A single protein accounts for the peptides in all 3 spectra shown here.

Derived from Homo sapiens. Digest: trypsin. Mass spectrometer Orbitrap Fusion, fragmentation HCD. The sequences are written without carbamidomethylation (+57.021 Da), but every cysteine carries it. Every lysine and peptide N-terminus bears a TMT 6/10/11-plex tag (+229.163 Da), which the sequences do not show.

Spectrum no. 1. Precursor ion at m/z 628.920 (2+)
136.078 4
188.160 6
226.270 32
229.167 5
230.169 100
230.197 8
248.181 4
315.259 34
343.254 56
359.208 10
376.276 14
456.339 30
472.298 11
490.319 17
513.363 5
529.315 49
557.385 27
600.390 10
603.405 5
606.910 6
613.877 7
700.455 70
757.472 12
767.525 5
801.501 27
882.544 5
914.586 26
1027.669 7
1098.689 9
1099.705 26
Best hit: IITPLNK, probability 99%
Explained peaks: 230.169 -> tag ion; 700.455 -> y4; 343.254 -> b1; 315.259 -> a1; 456.339 -> b2; 557.385 -> b3; 801.501 -> y5; 914.586 -> y6; 490.319 -> y2; 376.276 -> y1; 767.525 -> b5; 603.405 -> y3

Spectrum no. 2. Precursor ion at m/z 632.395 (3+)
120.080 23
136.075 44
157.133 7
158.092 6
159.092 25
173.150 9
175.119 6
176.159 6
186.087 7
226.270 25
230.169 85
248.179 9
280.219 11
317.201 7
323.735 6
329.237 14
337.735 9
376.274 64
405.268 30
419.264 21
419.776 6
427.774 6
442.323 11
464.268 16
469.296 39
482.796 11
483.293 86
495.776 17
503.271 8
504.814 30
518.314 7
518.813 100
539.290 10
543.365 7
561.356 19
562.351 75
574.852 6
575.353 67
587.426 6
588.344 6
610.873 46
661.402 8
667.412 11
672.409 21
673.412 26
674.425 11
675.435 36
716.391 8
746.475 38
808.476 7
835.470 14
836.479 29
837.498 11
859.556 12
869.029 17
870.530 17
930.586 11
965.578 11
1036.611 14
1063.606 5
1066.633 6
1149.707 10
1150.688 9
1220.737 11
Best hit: KSYQALALWK, probability 99%
Explained peaks: 518.813 -> b5++; 483.293 -> b4++; 230.169 -> tag ion; 562.351 -> y2; 575.353 -> b6++; 376.274 -> y1; 610.873 -> b7++; 136.075 -> Imm-Y; 746.475 -> y4; 675.435 -> y3; 159.092 -> Imm-W; 419.264 -> b3++; 1036.611 -> b5; 859.556 -> y5; 930.586 -> y6; 965.578 -> b4; 667.412 -> b8++; 1220.737 -> b7; 1149.707 -> b6; 337.735 -> b2++; 587.426 -> b1

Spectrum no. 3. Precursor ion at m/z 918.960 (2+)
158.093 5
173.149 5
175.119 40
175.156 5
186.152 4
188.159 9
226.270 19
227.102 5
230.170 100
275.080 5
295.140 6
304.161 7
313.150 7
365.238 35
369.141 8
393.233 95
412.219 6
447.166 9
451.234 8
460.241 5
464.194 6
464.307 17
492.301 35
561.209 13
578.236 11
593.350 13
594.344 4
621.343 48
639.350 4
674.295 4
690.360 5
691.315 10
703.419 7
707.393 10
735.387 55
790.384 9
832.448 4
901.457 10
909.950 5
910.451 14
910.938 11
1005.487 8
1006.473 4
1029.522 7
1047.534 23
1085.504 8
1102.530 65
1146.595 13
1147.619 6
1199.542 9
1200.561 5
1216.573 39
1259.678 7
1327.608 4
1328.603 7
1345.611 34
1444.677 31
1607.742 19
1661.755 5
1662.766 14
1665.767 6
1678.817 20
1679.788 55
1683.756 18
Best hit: YVENPSQVLNCER, probability 99%
Explained peaks: 230.170 -> tag ion; 393.233 -> b1; 1102.530 -> y9; 735.387 -> b4; 621.343 -> b3; 175.119 -> y1; 1216.573 -> y10; 492.301 -> b2; 365.238 -> a1; 1345.611 -> y11; 1444.677 -> y12; 1047.534 -> b7; 464.307 -> a2; 910.451 -> parent-NH3++; 1146.595 -> b8; 561.209 -> y4-NH3; 593.350 -> a3; 578.236 -> y4; 691.315 -> y5; 707.393 -> a4; 901.457 -> b6-H2O; 1199.542 -> y10-NH3; 447.166 -> y3-NH3; 790.384 -> y6; 1085.504 -> y9-NH3; 1005.487 -> y8; 1328.603 -> y11-NH3; 304.161 -> y2; 1259.678 -> b9; 313.150 -> internal PSQ; 1029.522 -> b7-H2O; 295.140 -> internal PSQ-H2O; 464.194 -> y3; 412.219 -> internal PSQV; 158.093 -> y1-NH3; 909.950 -> parent-H2O++; 275.080 -> internal NC; 674.295 -> y5-NH3; 832.448 -> b5; 1327.608 -> y11-H2O

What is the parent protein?
Nuclear pore complex protein Nup155 (NUP155, O75694).

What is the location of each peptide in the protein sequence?
IITPLNK (472-478), KSYQALALWK (787-796), YVENPSQVLNCER (1334-1346).

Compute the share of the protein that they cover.
30 of the 1391 residues, or 2%.